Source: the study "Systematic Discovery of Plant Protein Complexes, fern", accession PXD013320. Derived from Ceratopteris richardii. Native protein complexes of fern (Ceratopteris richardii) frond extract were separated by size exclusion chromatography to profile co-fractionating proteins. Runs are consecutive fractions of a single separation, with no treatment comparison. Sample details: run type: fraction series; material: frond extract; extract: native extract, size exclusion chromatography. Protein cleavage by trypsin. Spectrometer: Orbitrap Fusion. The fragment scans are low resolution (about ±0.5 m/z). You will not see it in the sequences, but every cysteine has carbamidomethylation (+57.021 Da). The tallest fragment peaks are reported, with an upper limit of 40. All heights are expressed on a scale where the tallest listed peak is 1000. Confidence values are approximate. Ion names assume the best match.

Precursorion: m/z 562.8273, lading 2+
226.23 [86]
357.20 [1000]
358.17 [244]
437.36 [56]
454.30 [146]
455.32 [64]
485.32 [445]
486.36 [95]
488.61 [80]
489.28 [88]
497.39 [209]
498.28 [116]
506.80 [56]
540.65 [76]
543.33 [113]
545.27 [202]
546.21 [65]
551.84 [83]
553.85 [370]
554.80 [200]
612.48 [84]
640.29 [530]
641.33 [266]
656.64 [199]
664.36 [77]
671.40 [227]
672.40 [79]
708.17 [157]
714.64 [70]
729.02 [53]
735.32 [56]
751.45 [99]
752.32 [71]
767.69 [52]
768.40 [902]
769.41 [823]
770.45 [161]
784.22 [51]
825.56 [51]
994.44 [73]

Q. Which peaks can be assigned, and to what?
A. [(357.20, "y3"), (485.32, "y4"), (671.40, "y5"), (454.30, "b4"), (640.29, "b5"), (768.40, "b6"), (437.36, "b4-NH3"), (751.45, "b6-NH3"), (553.85, "precursor-H2O^2+"), (358.17, "y3 isotope"), (486.36, "y4 isotope"), (641.33, "b5 isotope"), (672.40, "y5 isotope")]

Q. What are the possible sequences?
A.
- QVLIWQPQL: almost certain